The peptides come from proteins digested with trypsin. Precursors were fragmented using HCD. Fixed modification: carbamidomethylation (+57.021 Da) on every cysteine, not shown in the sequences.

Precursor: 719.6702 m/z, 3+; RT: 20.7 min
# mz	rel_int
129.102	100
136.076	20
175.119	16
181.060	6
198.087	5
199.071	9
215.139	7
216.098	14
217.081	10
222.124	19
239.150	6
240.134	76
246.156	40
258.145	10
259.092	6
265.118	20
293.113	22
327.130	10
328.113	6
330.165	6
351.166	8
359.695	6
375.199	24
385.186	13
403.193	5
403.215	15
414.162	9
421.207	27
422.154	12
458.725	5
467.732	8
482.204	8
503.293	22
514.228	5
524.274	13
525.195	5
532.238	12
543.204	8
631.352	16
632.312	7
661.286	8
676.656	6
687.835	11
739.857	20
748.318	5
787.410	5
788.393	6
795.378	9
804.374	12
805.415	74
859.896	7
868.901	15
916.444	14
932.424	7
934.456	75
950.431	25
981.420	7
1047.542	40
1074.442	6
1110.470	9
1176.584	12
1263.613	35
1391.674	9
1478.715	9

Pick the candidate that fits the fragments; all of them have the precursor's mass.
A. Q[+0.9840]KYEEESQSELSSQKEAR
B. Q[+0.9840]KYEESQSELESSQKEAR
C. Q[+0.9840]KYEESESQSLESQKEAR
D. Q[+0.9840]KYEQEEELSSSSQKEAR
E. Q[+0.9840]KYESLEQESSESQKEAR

Best fit: B
Matched b and y ions by option: 18 for A, 24 for B, 17 for C, 13 for D and 13 for E.

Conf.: 99%
Fragment assignments:
y1	175.119
y2	246.156
y3	375.199
y4	503.293
y5	631.352
y6^2	359.695
y7	805.415
y7^2	403.215
y8	934.456
y8^2	467.732
y9	1047.542
y9^2	524.274
y10	1176.584
y11	1263.613
y11^2	632.312
y12	1391.674
y13	1478.715
y13^2	739.857
y14^2	804.374
y15^2	868.901
y16^2	950.431
y17^3	676.656
b2	258.145
b3	421.207
b8	981.420
y7-H2O	787.410
y7-NH3	788.393
y8-H2O	916.444
y8-H2O^2	458.725
y12-NH3^2	687.835
y14-H2O^2	795.378
y15-H2O^2	859.896
b2-H2O	240.134
b3-H2O	403.193
b4-H2O	532.238
b5-H2O	661.286
b6-H2O	748.318
b8-H2O^2	482.204
SQ-H2O internal	198.087
ES-H2O internal	199.071
SQ internal	216.098
ES internal	217.081
EE internal	259.092
YE-CO internal	265.118
YE internal	293.113
SEL internal	330.165
YEE internal	422.154
Imm-Y	136.076